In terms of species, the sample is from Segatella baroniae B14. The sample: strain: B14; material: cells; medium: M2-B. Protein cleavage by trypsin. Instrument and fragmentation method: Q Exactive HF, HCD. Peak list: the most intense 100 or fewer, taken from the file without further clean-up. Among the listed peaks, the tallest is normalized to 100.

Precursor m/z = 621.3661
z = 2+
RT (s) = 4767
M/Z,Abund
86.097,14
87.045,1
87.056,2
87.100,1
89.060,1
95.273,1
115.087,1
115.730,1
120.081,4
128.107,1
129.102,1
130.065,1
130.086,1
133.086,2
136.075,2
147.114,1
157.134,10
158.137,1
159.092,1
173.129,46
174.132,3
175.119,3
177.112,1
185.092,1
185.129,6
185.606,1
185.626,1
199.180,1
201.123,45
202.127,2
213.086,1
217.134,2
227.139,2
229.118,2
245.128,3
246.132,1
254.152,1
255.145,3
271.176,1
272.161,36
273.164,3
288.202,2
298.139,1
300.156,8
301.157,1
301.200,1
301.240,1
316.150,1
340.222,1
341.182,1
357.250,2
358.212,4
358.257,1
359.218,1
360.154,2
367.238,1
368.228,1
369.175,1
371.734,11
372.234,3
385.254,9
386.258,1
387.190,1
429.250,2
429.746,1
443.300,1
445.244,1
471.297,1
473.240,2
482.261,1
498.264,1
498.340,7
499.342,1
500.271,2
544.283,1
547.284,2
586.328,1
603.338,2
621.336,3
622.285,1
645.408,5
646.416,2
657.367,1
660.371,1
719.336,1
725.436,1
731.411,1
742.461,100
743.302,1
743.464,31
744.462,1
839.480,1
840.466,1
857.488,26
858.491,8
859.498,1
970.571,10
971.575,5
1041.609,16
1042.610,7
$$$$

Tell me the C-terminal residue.
R = arginine.

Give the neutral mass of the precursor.
1240.718 Da. Working: subtract the proton mass 1.00728 from the m/z, then multiply by 2.

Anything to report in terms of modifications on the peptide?
No, there is none to report.

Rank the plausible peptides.
SLAIDPFIIPR
Confidence in the match: 99%

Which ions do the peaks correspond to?
* 86.097 = imm L/I
* 87.100 = imm L/I isotope
* 120.081 = imm F
* 157.134 = internal-LA-CO
* 158.137 = internal-LA-CO isotope
* 173.129 = a2+
* 174.132 = a2+ isotope
* 175.119 = y1+
* 185.092 = internal-DP-CO
* 185.129 = internal-LA
* 201.123 = b2+
* 202.127 = b2+ isotope
* 213.086 = internal-DP
* 217.134 = internal-PF-CO
* 229.118 = internal-ID
* 245.128 = internal-PF
* 246.132 = internal-PF isotope
* 254.152 = b3-H2O+
* 255.145 = y2-NH3+
* 272.161 = b3+
* 273.164 = b3+ isotope
* 300.156 = internal-AID
* 301.157 = internal-AID isotope
* 358.212 = internal-PFI
* 359.218 = internal-PFI isotope
* 360.154 = internal-DPF
* 367.238 = b4-H2O+
* 368.228 = y3-NH3+
* 371.734 = y6++
* 372.234 = y6++ isotope
* 385.254 = y3+
* 386.258 = y3+ isotope
* 429.250 = y7++
* 471.297 = internal-PFII
* 473.240 = internal-IDPF
* 482.261 = b5-H2O+
* 498.340 = y4+
* 499.342 = y4+ isotope
* 500.271 = b5+
* 645.408 = y5+
* 646.416 = y5+ isotope
* 725.436 = y6-NH3+
* 742.461 = y6+
* 743.464 = y6+ isotope
* 744.462 = y6+ 2nd isotope
* 840.466 = y7-NH3+
* 1041.609 = y9+
* 1042.610 = y9+ isotope